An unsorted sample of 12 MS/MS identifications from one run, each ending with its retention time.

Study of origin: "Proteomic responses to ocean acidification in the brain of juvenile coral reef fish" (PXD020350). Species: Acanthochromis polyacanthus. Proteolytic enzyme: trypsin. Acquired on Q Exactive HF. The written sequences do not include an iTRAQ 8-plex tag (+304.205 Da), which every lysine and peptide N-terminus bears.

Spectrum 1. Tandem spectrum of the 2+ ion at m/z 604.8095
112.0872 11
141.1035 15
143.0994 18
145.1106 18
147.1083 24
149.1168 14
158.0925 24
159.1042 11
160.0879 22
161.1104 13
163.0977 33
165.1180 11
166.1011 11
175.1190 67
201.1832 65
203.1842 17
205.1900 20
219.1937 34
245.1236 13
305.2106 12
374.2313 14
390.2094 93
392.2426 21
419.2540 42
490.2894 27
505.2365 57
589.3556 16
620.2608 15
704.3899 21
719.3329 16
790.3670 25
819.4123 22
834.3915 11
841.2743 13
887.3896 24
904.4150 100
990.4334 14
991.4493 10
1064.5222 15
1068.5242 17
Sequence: NAVDDQSR
Match confidence: 0.99
Assigned peaks: 390.21 y3 | 175.12 y1 | 505.24 y4 | 419.25 b1 | 490.29 b2 | 790.37 y7 | 158.09 y1-NH3 | 819.41 b5 | 704.39 b4 | 719.33 y6 | 589.36 b3 | 620.26 y5 | 245.12 y2-NH3 | 305.21 whole tag | 112.09 immonium R-NH3
RT: 6.0 min

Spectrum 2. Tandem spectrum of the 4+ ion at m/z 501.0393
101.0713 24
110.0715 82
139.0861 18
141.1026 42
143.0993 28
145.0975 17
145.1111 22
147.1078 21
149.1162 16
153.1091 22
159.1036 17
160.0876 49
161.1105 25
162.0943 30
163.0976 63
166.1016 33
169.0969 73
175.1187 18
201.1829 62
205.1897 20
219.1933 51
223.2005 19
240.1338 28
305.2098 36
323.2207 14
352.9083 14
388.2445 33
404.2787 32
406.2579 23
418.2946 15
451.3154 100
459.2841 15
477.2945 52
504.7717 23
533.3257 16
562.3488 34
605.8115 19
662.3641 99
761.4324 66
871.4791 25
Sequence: TAPPAEHMAVLQK
Match confidence: 0.99
Assigned peaks: 451.32 y1 | 110.07 immonium H | 477.29 b2 | 305.21 whole tag | 562.35 y2-NH3 | 871.48 b6 | 101.07 immonium Q | 504.77 b7(2+) | 406.26 b1 | 605.81 b9(2+) | 459.28 b2-H2O
RT: 18.3 min

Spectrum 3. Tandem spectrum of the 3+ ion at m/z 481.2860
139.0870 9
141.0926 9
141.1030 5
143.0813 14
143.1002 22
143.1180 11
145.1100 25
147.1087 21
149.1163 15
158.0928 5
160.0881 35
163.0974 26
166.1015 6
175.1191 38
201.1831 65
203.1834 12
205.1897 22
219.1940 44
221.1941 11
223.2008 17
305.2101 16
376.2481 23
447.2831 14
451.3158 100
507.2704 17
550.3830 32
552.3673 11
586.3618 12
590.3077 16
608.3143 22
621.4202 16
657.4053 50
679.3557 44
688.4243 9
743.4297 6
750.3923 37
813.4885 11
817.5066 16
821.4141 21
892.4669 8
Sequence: SDTAAAAVK
Match confidence: 0.99
Assigned peaks: 451.32 y1 | 679.36 b4 | 750.39 b5 | 550.38 y2 | 608.31 b3 | 507.27 b2 | 590.31 b3-H2O | 305.21 whole tag | 817.51 y6-NH3 | 621.42 y3 | 892.47 b7
RT: 12.5 min

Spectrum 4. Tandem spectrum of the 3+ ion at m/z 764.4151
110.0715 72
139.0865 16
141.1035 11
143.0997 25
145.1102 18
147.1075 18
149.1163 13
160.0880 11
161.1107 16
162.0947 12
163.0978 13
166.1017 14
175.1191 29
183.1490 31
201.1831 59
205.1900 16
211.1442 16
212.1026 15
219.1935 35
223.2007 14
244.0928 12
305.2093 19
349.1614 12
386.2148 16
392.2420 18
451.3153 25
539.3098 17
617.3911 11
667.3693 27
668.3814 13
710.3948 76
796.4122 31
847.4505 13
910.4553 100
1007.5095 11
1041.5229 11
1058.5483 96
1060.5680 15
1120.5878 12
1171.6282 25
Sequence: SFQENPILPNHPNLPNR
Match confidence: 0.90
Assigned peaks: 910.46 b5 | 1058.55 y9 | 710.39 y6 | 110.07 immonium H | 183.15 internal PI-CO | 796.41 b4 | 175.12 y1 | 667.37 b3 | 1171.63 y10 | 305.21 whole tag | 392.24 b1 | 539.31 b2 | 386.21 y3 | 211.14 internal PI | 212.10 internal NP | 847.45 y7 | 1120.59 b7 | 349.16 internal PNH | 244.09 internal EN | 1007.51 b6 | 1041.52 y9-NH3
RT: 23.3 min

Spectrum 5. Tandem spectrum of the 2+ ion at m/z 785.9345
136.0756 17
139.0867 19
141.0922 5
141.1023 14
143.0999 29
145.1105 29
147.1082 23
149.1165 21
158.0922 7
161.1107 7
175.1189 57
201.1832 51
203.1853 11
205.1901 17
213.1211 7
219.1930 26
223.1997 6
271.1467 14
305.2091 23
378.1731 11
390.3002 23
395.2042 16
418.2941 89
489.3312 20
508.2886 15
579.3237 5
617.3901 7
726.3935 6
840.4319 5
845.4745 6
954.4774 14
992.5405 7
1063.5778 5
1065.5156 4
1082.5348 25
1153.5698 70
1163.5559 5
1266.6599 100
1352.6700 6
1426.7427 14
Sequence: LAQNNFALGYR
Match confidence: 0.99
Assigned peaks: 418.29 b1 | 1153.57 y10 | 175.12 y1 | 1082.53 y9 | 305.21 whole tag | 390.30 a1 | 489.33 b2 | 136.08 immonium Y | 395.20 y3 | 508.29 y4 | 954.48 y8 | 378.17 y3-NH3 | 617.39 b3 | 992.54 b6 | 158.09 y1-NH3 | 845.47 b5 | 726.39 y6 | 1063.58 b7 | 840.43 y7 | 579.32 y5 | 1065.52 y9-NH3
RT: 25.2 min

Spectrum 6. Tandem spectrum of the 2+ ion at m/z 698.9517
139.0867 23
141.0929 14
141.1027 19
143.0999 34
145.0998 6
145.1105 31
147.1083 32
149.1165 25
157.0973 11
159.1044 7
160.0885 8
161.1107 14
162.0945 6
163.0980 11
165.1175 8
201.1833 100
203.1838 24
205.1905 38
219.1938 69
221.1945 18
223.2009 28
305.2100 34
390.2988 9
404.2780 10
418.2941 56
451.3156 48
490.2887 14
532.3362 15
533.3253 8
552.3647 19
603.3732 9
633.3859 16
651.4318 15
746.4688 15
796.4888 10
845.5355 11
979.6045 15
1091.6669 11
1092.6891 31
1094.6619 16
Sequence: INTIVTK
Match confidence: 0.99
Assigned peaks: 418.29 b1 | 451.32 y1 | 305.21 whole tag | 552.36 y2 | 633.39 b3 | 979.60 y6 | 532.34 b2 | 651.43 y3 | 746.47 b4 | 845.54 b5 | 390.30 a1
RT: 21.1 min

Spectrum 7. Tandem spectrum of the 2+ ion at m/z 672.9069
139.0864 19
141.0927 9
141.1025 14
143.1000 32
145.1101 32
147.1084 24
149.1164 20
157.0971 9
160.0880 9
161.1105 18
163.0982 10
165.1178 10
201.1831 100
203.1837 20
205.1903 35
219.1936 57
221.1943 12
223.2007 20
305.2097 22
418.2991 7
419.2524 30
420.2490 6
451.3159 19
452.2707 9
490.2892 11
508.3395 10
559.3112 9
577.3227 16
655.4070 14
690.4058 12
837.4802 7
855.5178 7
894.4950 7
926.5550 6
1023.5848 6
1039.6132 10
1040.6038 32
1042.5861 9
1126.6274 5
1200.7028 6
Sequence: NASIFGK
Match confidence: 0.99
Assigned peaks: 419.25 b1 | 305.21 whole tag | 451.32 y1 | 577.32 b3 | 655.41 y3 | 690.41 b4 | 490.29 b2 | 508.34 y2 | 559.31 b3-H2O | 894.50 b6 | 837.48 b5 | 855.52 y5 | 926.56 y6
RT: 19.4 min

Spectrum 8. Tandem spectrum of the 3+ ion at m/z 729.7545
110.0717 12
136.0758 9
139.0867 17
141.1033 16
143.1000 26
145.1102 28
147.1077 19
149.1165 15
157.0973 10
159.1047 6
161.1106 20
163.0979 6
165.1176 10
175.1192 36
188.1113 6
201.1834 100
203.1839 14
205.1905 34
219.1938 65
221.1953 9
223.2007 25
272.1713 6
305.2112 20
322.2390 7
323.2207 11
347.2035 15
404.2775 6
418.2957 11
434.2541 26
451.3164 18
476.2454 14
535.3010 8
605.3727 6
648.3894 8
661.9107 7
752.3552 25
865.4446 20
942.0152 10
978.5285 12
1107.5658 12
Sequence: ETLKELIFEETAR
Match confidence: 0.99
Assigned peaks: 175.12 y1 | 434.25 b1 | 752.36 y6 | 865.44 y7 | 305.21 whole tag | 347.20 y3 | 476.25 y4 | 1107.57 y9 | 978.53 y8 | 648.39 b3 | 535.30 b2 | 661.91 b6(2+) | 605.37 b5(2+)
RT: 32.6 min

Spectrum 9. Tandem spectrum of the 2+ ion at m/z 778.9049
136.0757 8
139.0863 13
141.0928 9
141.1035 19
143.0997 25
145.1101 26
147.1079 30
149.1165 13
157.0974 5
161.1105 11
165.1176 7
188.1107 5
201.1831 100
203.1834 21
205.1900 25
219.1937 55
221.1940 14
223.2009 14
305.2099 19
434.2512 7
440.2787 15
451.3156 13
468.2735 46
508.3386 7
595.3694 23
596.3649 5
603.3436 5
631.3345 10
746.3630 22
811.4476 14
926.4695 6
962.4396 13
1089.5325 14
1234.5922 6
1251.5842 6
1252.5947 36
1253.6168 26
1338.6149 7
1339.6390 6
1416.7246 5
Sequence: YYDTDSGK
Match confidence: 0.99
Assigned peaks: 468.27 b1 | 595.37 y3 | 746.36 b3 | 305.21 whole tag | 440.28 a1 | 1089.53 y7 | 811.45 y5 | 451.32 y1 | 962.44 b5 | 631.33 b2 | 136.08 immonium Y | 508.34 y2 | 926.47 y6 | 603.34 a2
RT: 14.5 min

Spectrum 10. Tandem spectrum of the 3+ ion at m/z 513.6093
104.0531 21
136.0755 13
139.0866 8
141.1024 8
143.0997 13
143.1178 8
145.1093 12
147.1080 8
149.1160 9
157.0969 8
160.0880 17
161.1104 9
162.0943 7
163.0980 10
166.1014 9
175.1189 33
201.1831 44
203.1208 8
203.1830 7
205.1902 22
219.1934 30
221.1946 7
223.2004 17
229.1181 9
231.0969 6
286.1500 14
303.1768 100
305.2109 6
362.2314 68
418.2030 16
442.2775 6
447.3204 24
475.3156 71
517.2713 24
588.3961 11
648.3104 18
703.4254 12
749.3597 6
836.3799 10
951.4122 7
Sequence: GIIDSTMVDQR
Match confidence: 0.99
Assigned peaks: 303.18 y2 | 475.32 b2 | 362.23 b1 | 175.12 y1 | 447.32 a2 | 517.27 y4 | 104.05 immonium M | 648.31 y5 | 418.20 y3 | 286.15 y2-NH3 | 703.43 b4 | 588.40 b3 | 836.38 y7 | 229.12 internal ID | 951.41 y8 | 305.21 whole tag | 749.36 y6
RT: 22.9 min

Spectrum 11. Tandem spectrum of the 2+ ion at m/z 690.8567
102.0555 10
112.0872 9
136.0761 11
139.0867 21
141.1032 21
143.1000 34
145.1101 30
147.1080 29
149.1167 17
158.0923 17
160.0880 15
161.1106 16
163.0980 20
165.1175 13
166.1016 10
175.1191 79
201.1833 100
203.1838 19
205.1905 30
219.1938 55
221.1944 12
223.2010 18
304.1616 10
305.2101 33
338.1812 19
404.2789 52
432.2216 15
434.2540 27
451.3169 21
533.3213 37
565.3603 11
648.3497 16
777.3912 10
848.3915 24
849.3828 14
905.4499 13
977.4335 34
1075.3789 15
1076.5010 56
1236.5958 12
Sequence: VEWTEQER
Match confidence: 0.99
Assigned peaks: 175.12 y1 | 404.28 b1 | 533.32 b2 | 977.43 y7 | 305.21 whole tag | 848.39 y6 | 158.09 y1-NH3 | 432.22 y3 | 304.16 y2 | 102.06 immonium E | 112.09 immonium R-NH3
RT: 19.6 min

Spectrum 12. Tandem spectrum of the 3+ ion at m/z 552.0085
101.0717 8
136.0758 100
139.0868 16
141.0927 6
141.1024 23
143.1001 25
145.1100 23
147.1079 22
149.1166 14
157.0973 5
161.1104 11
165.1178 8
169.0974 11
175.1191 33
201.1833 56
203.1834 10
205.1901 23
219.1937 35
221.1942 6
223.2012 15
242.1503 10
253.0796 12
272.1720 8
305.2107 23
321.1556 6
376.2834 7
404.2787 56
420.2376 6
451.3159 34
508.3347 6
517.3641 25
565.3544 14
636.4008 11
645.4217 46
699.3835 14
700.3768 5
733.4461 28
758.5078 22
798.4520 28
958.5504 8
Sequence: VLQLYPANK
Match confidence: 0.99
Assigned peaks: 136.08 immonium Y | 404.28 b1 | 645.42 b3 | 451.32 y1 | 733.45 y4 | 517.36 b2 | 141.10 internal PA-CO | 305.21 whole tag | 758.51 b4 | 565.35 y2 | 636.40 y3 | 169.10 internal PA | 242.15 internal LQ | 101.07 immonium Q | 376.28 a1
RT: 26.4 min